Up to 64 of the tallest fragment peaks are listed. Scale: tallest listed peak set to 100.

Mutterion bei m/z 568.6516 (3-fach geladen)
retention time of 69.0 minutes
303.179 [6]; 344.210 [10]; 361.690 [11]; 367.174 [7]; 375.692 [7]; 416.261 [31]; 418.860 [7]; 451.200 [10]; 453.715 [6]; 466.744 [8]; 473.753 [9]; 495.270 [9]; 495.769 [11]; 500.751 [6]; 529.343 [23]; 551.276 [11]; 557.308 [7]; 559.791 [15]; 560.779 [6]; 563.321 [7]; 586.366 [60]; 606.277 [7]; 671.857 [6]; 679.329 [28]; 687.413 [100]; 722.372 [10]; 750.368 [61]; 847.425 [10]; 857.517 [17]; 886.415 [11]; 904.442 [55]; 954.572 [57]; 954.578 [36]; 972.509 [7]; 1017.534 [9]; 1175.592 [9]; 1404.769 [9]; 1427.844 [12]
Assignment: WLHNQAPGITGLIQR
Certainty: high
Modified residues: none | Elemental formula: C77H122N24O20 | Theoretical neutral mass: 1702.9267 Da | Matched intensity: 76% | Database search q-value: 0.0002 | Measured neutral mass: 1702.933 Da
Identified fragments:
687.413	y6+
750.368	b6+
586.366	y5+
954.572	y9+
904.442	b8+
416.261	y3+
679.329	b5+
529.343	y4+
857.517	y8+
559.791	b10++
551.276	b4+
722.372	a6+
344.210	y6++
847.425	b7+
1017.534	b9+
1404.769	y13+
1175.592	b11+
367.174	b6-NH3++
375.692	b6++
303.179	y2+
500.751	b9-NH3++

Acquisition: Septimatrevirus and Pbunavirus phages were isolated and characterized for host range against carbapenem-resistant Pseudomonas aeruginosa, cytotoxicity and cocktail stability. Proteomics was used to characterize a purified phage preparation (virion proteins); a single run is deposited. The enzyme used for digestion was trypsin. Source instrument: timsTOF HT.